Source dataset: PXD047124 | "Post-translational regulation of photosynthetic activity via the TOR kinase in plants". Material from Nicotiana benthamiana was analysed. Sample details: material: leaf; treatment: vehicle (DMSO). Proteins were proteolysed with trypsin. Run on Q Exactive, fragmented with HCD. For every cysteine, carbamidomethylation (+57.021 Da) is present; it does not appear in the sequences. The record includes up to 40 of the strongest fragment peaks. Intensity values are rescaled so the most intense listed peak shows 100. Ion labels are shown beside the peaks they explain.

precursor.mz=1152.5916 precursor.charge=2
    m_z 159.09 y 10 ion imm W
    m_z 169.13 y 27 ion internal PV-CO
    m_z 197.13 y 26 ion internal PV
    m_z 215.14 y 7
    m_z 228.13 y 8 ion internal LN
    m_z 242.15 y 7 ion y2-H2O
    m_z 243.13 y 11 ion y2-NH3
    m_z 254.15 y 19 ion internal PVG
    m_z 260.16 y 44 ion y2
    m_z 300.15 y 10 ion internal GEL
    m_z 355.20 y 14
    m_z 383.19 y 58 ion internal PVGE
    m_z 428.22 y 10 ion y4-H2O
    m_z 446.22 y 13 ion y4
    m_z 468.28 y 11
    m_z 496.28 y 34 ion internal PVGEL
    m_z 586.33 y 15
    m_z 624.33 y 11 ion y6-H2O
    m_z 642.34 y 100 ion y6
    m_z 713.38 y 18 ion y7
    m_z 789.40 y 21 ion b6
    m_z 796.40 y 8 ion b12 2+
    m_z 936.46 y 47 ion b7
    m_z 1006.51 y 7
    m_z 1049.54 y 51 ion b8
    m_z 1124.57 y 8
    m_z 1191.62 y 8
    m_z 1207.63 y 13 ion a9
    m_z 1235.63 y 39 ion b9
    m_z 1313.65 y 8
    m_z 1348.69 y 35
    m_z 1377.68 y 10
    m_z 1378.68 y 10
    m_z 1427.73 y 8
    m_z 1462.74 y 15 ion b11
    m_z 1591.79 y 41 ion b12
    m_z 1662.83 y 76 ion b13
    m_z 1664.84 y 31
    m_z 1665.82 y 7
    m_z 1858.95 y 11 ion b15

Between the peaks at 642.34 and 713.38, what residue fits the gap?
gap=71.04; residue=alanine (A); residue mass=71.04

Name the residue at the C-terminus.
Q, glutamine.

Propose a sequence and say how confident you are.
- LYDFIHFLWLNEAPVGELQ (confidence 99%)

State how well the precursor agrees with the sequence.
Expected m/z 1152.5886; deviation +2.6 ppm.

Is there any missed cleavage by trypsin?
No missed sites.

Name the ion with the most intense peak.
What appears at m/z 642.34 is y6, namely the last 6 residues (PVGELQ), charge 1+.

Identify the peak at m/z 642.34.
Ion: y6. m/z: 642.34. Corresponds to the last 6 residues (PVGELQ), charge 1+.